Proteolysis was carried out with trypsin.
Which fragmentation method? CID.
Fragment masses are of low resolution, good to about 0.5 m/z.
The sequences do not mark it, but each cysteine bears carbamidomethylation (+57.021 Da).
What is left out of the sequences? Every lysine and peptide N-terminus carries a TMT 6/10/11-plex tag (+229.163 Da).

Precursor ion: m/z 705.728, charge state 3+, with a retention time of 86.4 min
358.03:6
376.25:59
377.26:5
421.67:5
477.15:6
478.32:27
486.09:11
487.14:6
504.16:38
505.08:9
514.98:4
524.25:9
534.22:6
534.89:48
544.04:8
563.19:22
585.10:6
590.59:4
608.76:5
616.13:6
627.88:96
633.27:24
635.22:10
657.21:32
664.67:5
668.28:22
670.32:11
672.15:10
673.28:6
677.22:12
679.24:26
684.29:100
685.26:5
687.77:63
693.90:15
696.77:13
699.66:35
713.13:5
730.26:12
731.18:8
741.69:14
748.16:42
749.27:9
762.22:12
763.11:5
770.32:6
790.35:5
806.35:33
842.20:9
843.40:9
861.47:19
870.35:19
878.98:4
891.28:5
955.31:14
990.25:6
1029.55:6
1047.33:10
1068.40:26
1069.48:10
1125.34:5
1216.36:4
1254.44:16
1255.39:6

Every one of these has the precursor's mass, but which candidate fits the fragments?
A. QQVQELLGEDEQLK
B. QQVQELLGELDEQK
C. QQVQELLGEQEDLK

QQVQELLGELDEQK (B). For the b and y ions, the match counts are 15 for A, 18 for B and 15 for C.

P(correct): 0.99
Peak annotations: b1 358.03; y1 376.25; y1 isotope 377.26; b6 2+ 478.32; b2 486.09; y2 504.16; y2 isotope 505.08; y7 2+ 524.25; b7 2+ 534.89; b8 2+ 563.19; b3 585.10; y3-NH3 616.13; b9 2+ 627.88; y3 633.27; b10 2+ 684.29; precursor-H2O 3+ 699.66; b4 713.13; y4-H2O 730.26; b11 2+ 741.69; y4 748.16; y4 isotope 749.27; b12 2+ 806.35; b5 842.20; y5-H2O 843.40; y5 or b13-H2O 2+ 861.47; b13 2+ or y13-H2O 2+ 870.35; b6 955.31; y6 990.25; y7 1047.33; b7 1068.40; b7 isotope 1069.48; b8 1125.34; b9 1254.44; b9 isotope 1255.39